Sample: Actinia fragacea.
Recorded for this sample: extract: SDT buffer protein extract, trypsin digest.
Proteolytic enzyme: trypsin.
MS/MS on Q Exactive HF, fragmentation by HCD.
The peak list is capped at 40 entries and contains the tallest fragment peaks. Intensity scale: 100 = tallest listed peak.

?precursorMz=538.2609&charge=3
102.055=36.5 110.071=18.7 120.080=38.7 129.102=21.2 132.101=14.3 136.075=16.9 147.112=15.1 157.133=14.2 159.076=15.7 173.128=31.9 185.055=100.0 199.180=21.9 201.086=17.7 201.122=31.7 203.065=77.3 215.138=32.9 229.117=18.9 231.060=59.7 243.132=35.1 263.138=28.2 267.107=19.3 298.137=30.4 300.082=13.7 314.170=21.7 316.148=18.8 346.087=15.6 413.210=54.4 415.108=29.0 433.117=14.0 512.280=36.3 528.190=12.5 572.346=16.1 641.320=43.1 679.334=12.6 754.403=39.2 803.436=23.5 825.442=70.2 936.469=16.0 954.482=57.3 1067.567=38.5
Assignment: DDDSILEALEVHEK
Estimated probability: 99%
Modifications: none
Elemental formula: C68H109N17O28
Error: -1.2 ppm
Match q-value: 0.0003
Cleavage: one end was not made by the enzyme
Residues the ladder does not order: H12-E13
Peak labels: 102.055 [immonium E]; 110.071 [immonium H]; 129.102 [y1-18]; 147.112 [y1]; 173.128 [int SI-28]; 201.086 [int EA]; 201.122 [int SI]; 203.065 [a2]; 215.138 [int LE-28]; 229.117 [int EV]; 231.060 [b2]; 243.132 [int LE]; 267.107 [int HE]; 298.137 [int DSI-18]; 314.170 [int LEA]; 316.148 [int DSI]; 346.087 [b3]; 413.210 [y3]; 415.108 [b4-18]; 433.117 [b4]; 512.280 [y4]; 528.190 [b5-18]; 641.320 [y5]; 754.403 [y6]; 825.442 [y7]; 936.469 [y8-18]; 954.482 [y8]; 1067.567 [y9]